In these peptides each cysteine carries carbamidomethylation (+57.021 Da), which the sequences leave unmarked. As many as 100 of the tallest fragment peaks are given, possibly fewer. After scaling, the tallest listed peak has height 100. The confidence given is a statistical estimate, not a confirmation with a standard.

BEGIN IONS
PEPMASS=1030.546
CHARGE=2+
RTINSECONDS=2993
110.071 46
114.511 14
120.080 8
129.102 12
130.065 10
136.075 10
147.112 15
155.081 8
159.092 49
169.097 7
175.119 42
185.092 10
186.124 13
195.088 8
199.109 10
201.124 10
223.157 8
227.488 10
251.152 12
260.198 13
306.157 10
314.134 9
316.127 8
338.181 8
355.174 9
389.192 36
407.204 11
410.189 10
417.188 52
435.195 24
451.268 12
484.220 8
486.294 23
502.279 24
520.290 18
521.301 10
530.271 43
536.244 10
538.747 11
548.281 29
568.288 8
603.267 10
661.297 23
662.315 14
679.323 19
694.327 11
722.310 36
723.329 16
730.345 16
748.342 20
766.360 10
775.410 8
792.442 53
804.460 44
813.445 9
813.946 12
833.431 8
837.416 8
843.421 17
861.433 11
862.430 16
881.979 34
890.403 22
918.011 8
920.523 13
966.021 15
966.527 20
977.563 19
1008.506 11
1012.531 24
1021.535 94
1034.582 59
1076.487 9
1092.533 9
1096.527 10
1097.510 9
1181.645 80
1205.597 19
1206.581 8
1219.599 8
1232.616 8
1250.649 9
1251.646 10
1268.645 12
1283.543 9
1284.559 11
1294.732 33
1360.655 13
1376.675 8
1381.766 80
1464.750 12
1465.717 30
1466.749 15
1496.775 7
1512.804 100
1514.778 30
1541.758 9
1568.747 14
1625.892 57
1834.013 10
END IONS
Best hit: EPAHLMSLFGGKPMIIYR
Estimated probability: 99%
Theoretical neutral mass: 2059.0747 Da; Explained intensity: 57%; Cleavages seen: 13 of 17; Species: Bos taurus; Precursor neutral mass: 2059.077 Da; Order taken from the database: P2-A3, G11-K12, P13-I15
Fragment ions:
imm H	110.071
imm F	120.080
imm Y	136.075
int PA	169.097
y1	175.119
int GK	186.124
a2	199.109
int SL	201.124
int HL-CO	223.157
int HL	251.152
int PAH	306.157
y2	338.181
a4	407.204
b4-H2O	417.188
b4	435.195
y3	451.268
a5	520.290
b5-H2O	530.271
b5	548.281
b6	679.323
b7-H2O	748.342
b7	766.360
y6-NH3	775.410
y6	792.442
y14^2	813.445
y14^2+i	813.946
b8-H2O	861.433
y15^2	881.979
y17^2	966.021
y17^2+i	966.527
y8	977.563
b9-H2O	1008.506
p-H2O^2	1021.535
y9	1034.582
y10	1181.645
b12-H2O	1250.649
b12-H2O+i	1251.646
b12	1268.645
y11	1294.732
y12	1381.766
y13	1512.804
y14	1625.892

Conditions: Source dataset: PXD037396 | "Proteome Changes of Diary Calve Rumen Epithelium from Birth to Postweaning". In terms of species, the sample is from Bos taurus. The sample: strain: Holstein; material: rumen epithelium. Digestion enzyme: trypsin. Fragmentation by HCD; spectra measured on Q Exactive HF.